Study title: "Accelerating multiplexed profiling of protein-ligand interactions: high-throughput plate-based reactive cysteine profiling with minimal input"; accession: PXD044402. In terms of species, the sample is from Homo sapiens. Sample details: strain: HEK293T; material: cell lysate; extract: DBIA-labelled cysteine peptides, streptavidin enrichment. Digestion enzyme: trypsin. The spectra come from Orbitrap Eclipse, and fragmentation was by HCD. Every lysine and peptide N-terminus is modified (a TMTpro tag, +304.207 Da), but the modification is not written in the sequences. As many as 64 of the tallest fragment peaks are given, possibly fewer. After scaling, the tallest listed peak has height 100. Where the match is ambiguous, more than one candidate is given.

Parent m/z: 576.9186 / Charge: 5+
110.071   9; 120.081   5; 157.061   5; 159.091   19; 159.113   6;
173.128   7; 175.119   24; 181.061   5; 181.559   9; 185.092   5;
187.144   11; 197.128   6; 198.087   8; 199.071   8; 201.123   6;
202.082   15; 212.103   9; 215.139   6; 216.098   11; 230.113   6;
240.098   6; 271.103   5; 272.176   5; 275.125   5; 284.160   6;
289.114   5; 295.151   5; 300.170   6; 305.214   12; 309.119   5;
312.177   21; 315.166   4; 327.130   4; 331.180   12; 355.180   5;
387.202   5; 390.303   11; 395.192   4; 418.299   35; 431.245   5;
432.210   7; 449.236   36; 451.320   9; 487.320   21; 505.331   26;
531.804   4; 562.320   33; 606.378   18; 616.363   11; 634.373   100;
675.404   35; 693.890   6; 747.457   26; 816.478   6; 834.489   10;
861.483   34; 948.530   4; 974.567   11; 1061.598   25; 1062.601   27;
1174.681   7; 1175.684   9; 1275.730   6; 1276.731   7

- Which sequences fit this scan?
  LSELSNSQQSVQTLSLWLIHHR
Reliability: almost certain, 99%
Next best: n/a

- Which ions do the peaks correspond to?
  175.12 = y1; 312.18 = y2; 449.24 = y3; 562.32 = y4; 675.40 = y5; 861.48 = y6; 431.25 = y6²⁺; 974.57 = y7; 1061.60 = y8; 1174.68 = y9; 1275.73 = y10; 418.30 = b1; 505.33 = b2; 634.37 = b3; 747.46 = b4; 834.49 = b5; 948.53 = b6; 295.15 = y2-NH3; 432.21 = y3-NH3; 693.89 = y11-NH3²⁺; 487.32 = b2-H2O; 616.36 = b3-H2O; 816.48 = b5-H2O; 390.30 = a1; 606.38 = a3; 173.13 = internal LS-CO; 187.14 = internal TL-CO; 197.13 = internal TL-H2O; 198.09 = internal SQ-H2O; 201.12 = internal LS; 202.08 = internal SN; 212.10 = internal QT-H2O; 215.14 = internal TL; 216.10 = internal SQ; 230.11 = internal QT; 271.10 = internal SNS-H2O; 272.18 = internal LW-CO; 275.13 = internal HH; 289.11 = internal SNS; 300.17 = internal LW; 315.17 = internal LSN; 387.20 = internal SLW; 110.07 = imm H; 159.09 = imm W; 305.21 = whole tag; 1062.60 = y8+i; 1175.68 = y9+i; 1276.73 = y10+i